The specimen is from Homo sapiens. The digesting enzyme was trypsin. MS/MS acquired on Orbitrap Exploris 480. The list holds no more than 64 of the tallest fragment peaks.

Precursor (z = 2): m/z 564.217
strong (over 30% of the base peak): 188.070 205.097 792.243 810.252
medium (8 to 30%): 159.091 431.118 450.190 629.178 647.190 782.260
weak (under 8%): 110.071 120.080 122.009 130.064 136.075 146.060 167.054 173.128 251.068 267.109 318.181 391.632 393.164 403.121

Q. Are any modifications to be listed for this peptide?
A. Yes, the peptide is modified: methylthio (MMTS) blocking on C1.

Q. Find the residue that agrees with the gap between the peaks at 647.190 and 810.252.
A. Gap 163.062: tyrosine (Y), residue mass 163.063.

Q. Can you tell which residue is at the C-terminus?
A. Tryptophan, symbol W.

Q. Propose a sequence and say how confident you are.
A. C(+45.99)SGHESYLW
Assignment confidence: 0.99

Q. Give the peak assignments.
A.
y1: 205.097
b7-H2O: 792.243
b7: 810.252
b6: 647.190
a7: 782.260
immonium W: 159.091
b6-H2O: 629.178
b4: 431.118
a4: 403.121
immonium Y: 136.075
immonium H: 110.071
y2: 318.181
a1: 122.009
int(HE): 267.109